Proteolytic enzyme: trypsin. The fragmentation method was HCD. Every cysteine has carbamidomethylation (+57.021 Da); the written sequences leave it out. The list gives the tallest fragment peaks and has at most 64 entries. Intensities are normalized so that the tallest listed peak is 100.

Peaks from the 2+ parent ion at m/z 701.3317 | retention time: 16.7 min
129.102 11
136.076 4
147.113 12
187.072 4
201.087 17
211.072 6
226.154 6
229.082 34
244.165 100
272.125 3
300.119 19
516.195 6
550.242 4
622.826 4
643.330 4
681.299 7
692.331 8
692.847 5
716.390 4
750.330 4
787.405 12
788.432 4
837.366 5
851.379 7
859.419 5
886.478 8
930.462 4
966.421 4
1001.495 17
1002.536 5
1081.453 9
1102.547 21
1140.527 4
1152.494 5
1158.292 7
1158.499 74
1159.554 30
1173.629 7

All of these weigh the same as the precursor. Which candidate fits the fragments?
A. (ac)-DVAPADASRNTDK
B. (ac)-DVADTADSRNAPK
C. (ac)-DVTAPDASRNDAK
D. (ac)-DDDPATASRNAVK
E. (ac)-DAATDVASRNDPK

Candidate E. Number of matched b and y ions: 3 for A, 5 for B, 2 for C, 2 for D and 10 for E.

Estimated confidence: 99%
Fragment annotation: y1-H2O 129.102, y1 147.113, a2 201.087, b2-H2O 211.072, y2-H2O 226.154, b2 229.082, y2 244.165, a3 272.125, b3 300.119, b5 516.195, parent-H2O^2+ 692.331, y7 787.405, y8 886.478, y9 1001.495, y10 1102.547, b11 1158.499